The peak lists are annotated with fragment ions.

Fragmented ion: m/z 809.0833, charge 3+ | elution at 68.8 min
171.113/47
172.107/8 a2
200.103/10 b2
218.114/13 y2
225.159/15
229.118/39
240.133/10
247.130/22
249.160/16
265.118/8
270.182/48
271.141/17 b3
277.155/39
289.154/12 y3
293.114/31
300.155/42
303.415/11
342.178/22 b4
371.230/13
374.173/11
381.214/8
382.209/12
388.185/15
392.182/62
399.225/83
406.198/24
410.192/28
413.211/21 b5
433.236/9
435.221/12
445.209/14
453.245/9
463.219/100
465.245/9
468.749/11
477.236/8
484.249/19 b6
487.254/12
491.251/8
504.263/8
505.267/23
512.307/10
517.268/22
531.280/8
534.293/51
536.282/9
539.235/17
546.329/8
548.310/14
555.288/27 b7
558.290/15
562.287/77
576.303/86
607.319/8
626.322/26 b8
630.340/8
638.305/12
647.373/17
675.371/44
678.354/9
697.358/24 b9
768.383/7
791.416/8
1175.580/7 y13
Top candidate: (+57.02)-AAAAAAAAAPAAAATAPTTAATTAATAAQ (40%)
Measured neutral mass: 2424.228 Da

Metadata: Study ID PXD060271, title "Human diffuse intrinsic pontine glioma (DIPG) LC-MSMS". organism=Homo sapiens. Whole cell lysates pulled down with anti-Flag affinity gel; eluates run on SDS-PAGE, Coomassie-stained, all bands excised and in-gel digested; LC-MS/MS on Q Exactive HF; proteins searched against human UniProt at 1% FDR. Enzyme: trypsin. Mass spectrometer Q Exactive HF, fragmentation HCD.